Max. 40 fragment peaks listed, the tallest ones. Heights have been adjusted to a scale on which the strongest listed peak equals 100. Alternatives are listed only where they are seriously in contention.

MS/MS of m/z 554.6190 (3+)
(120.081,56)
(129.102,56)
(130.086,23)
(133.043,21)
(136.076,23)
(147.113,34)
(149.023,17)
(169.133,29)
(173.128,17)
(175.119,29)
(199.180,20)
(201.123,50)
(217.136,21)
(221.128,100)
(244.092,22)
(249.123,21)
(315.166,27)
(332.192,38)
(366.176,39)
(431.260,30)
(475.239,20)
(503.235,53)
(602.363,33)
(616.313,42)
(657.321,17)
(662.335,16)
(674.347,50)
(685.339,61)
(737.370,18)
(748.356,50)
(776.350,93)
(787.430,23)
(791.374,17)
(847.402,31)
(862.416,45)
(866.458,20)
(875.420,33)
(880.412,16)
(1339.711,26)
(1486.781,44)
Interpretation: DLHHIC[Carbamidomethyl]VINEVGQK 0.99
PTMs: carbamidomethylation on C6
Molecular formula: C71H116N22O22S
Calculated mass: 1660.8355 Da
Mass error: -0.2 ppm
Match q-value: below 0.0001
Precursor neutral mass: 1660.835 Da
Ions assigned: 129.102 y1-H2O, 130.086 y1-NH3, 133.043 imm(C(cam)), 147.113 y1, 201.123 a2, 244.092 int(NE), 315.166 y3-NH3, 332.192 y3, 366.176 b3, 431.260 y4, 475.239 a4, 503.235 b4, 616.313 b5, 657.321 y6-NH3, 674.347 y6, 685.339 b12-H2O 2+, 748.356 a6, 776.350 b6, 787.430 y7, 875.420 b7

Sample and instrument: This one is from Schistosoma mansoni. Adult worms perfused from mice at 45 days, fixed in RNAlater, microdissected; sonicated, RapiGest denaturation, reduction/alkylation, trypsin digestion; nano-LC-MS/MS DDA on Q Exactive HF, Orbitrap Fusion (CID/HCD) or Q Exactive (geLC). Conditions of this sample: material: male posterior third (back end); time: adult, 45 days after mouse infection; sex: male. Protease: trypsin.